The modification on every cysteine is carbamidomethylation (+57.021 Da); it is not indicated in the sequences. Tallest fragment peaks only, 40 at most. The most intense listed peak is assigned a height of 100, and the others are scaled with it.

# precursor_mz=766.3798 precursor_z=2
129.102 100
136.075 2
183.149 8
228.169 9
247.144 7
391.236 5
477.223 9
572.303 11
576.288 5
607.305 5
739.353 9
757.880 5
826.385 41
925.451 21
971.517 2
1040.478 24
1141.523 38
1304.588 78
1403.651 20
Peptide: KVYTDVSYVACAR
Confidence: near certain
Calculated monoisotopic mass: 1530.7501 Da
Error: -3.3 ppm
Bonds covered: 9 of 12
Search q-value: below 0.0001
Protein's organism: Pseudomonas putida
Identified fragments:
  477.223 y4
  576.288 y5
  739.353 y6
  826.385 y7
  925.451 y8
  1040.478 y9
  1141.523 y10
  1304.588 y11
  1403.651 y12
  228.169 b2
  391.236 b3
  607.305 b5
  136.075 imm(Y)

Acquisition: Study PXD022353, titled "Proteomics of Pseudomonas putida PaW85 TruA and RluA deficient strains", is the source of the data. The sample was obtained from Pseudomonas putida KT2440. Digest: trypsin. Run on LTQ Orbitrap XL.